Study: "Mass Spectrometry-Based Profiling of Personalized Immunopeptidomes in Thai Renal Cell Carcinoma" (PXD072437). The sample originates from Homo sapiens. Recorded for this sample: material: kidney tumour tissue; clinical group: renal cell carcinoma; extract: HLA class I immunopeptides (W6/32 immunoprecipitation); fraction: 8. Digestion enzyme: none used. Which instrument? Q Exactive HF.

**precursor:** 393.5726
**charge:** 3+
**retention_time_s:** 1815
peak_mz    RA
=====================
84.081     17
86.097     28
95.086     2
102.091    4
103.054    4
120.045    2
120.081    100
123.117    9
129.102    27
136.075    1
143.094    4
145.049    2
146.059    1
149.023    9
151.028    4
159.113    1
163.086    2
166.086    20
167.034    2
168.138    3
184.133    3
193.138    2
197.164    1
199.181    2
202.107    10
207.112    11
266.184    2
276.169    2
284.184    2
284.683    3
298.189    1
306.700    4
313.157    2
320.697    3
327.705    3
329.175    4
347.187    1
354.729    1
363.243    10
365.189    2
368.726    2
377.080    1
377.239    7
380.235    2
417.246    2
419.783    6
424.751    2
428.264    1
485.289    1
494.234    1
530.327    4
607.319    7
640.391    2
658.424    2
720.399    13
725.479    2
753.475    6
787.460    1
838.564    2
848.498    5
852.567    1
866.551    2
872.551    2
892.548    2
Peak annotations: y1 +F at 166.086 | y2 +F at 313.157 | b5 at 640.391 | b5++ at 320.697 | b6 +L at 753.475 | b6++ at 377.239 | b7 +I at 866.551 | b2-H2O++ at 120.081 | b6-NH3++ at 368.726 | a6 at 725.479 | a7 at 838.564 | K-NH3 immonium at 84.081 | L/I immonium at 86.097
Putative IDs: {"KQRQVLIFF": "highly likely"}
Mods: none
Formula: C57H91N15O12
Monoisotopic mass: 1177.6972 Da
Precursor error: -1.0 ppm
Matched intensity: 50%
Cleavages seen: 4 of 8
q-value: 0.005
Organism: Homo sapiens
Observed mass: 1177.696 Da
Order taken from the database: K1-V5